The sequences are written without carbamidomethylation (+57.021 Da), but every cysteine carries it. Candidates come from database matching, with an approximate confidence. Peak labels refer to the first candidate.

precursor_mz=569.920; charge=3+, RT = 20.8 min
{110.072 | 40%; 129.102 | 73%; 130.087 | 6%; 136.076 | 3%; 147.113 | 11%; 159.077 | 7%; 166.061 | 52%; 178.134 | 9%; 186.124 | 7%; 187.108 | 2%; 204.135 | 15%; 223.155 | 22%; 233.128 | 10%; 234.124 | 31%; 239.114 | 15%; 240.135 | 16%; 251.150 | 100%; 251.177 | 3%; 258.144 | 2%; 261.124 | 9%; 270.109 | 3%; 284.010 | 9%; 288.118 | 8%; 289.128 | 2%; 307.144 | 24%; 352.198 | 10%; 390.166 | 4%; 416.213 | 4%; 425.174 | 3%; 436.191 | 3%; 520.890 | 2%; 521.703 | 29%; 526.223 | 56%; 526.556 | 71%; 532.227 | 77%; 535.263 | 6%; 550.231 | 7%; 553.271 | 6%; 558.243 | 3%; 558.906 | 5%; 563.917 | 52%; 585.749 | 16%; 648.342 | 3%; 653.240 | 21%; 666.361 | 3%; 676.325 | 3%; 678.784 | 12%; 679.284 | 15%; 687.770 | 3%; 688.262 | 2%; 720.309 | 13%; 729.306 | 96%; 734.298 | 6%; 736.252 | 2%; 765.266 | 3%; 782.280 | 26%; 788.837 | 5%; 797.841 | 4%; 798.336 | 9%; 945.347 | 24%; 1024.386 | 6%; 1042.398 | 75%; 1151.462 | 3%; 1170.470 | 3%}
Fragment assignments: 653.240 [y5], 782.280 [y6 +E], 945.347 [y7 +Y], 1042.398 [y8 +P], 521.703 [y8(2+)], 585.749 [y9(2+) +K], 678.784 [y11(2+) +GE], 729.306 [y12(2+) +T], 797.841 [y13(2+) +H], 532.227 [y13(3+)], 251.150 [b2 +IH], 352.198 [b3 +T], 666.361 [b6 +GEK], 1024.386 [y8-18], 788.837 [y13-18(2+)], 648.342 [b6-18], 223.155 [a2], 563.917 [precursor-18(3+)], 159.077 [internal-TG], 233.128 [internal-PY-28], 239.114 [internal-HT], 240.135 [internal-EK-18], 258.144 [internal-EK], 261.124 [internal-PY], 270.109 [internal-TGE-18], 288.118 [internal-TGE], 390.166 [internal-PYE], 416.213 [internal-TGEK], 110.072 [immonium H], 136.076 [immonium Y], 679.284 [y11(2+) isotope]
Best match: IHTGEKPYECKECG 80% or LHTGEKPYECKECG 15%

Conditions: Sample: Homo sapiens. Acquired with HCD fragmentation.